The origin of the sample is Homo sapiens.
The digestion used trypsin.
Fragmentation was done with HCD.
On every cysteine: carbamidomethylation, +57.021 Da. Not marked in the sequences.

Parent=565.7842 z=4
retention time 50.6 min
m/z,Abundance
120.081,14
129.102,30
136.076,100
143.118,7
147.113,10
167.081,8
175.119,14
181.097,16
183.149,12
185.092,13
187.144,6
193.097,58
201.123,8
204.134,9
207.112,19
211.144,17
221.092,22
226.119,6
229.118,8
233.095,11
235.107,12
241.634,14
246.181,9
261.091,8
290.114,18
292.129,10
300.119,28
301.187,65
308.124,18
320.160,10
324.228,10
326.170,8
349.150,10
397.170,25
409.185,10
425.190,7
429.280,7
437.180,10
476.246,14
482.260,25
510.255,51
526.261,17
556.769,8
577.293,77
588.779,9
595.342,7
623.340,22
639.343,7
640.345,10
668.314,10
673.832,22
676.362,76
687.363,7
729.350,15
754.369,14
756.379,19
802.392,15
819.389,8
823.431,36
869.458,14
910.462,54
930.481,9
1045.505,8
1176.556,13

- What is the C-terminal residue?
  Lysine [K].

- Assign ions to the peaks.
  147.113 y1; 204.134 y2; 301.187 y3; 429.280 y4; 687.363 y6; 802.392 y7; 930.481 y8; 1045.505 y9; 1176.556 y10; 588.779 y10^2+; 673.832 y12^2+; 819.389 y14^2+; 185.092 b2; 300.119 b3; 397.170 b4; 510.255 b5; 623.340 b6; 129.102 y1-18; 729.350 y13-17^2+; 167.081 b2-18; 482.260 a5; 595.342 a6; 324.228 internal PII; 326.170 internal DPI; 349.150 internal YQG; 136.076 imm. Y

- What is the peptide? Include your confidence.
  PSDPIIYQGIMDKDEEKPGK
Match confidence: 0.99